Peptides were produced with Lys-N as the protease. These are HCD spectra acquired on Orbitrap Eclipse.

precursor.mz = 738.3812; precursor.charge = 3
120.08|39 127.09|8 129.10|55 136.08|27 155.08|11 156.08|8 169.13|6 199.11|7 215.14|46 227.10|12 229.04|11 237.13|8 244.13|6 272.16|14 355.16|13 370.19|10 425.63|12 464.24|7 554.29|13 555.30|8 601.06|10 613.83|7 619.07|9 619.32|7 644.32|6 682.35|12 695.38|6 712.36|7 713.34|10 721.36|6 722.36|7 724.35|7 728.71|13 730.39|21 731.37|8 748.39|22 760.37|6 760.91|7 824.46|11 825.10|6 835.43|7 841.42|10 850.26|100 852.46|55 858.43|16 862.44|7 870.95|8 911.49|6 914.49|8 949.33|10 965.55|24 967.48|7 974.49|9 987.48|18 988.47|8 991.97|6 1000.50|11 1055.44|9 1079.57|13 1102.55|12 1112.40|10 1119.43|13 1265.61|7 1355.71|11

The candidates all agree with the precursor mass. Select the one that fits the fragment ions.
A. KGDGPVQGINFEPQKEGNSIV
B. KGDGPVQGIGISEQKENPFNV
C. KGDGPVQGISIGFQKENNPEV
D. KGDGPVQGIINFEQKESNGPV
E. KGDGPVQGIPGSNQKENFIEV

Option D, KGDGPVQGIINFEQKESNGPV.

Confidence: 0.90
Interpreted peaks: 215.14 [y2], 272.16 [y3], 858.43 [y8], 987.48 [y9], 554.29 [b6], 682.35 [b7], 370.19 [b8++], 852.46 [b9], 965.55 [b10], 1079.57 [b11], 613.83 [b12++], 1355.71 [b13], 870.95 [b16++], 712.36 [y7-H2O], 713.34 [y7-NH3], 841.42 [y8-NH3], 721.36 [b8-H2O], 835.43 [b9-NH3], 862.44 [b16-NH3++], 824.46 [a9], 120.08 [imm F]